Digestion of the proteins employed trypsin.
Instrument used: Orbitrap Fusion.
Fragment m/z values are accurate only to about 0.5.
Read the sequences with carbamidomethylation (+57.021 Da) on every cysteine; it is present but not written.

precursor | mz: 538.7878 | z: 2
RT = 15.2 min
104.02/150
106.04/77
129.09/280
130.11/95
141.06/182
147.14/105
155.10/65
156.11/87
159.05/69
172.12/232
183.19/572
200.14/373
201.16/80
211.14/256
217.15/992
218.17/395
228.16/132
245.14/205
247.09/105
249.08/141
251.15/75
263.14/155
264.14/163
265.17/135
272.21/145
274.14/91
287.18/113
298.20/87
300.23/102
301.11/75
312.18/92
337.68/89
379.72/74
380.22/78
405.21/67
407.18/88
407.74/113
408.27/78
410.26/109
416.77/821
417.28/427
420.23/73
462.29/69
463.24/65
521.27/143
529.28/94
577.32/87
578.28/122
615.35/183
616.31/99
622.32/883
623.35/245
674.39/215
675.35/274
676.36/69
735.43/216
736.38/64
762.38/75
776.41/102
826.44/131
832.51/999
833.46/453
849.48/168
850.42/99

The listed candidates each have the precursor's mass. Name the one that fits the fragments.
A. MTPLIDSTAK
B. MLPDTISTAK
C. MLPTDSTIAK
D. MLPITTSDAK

Option D. Matched b and y ions: 3 for A, 6 for B, 6 for C and 9 for D.

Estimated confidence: 99%
Ions assigned:
m/z 832.51: y8
m/z 217.15: a2
m/z 622.32: y6
m/z 416.77: y8++
m/z 833.46: y8 isotope
m/z 218.17: y2
m/z 200.14: y2-H2O
m/z 129.09: y1-H2O
m/z 623.35: y6 isotope
m/z 735.43: y7
m/z 245.14: b2
m/z 521.27: y5
m/z 147.14: y1
m/z 420.23: y4
m/z 736.38: y7 isotope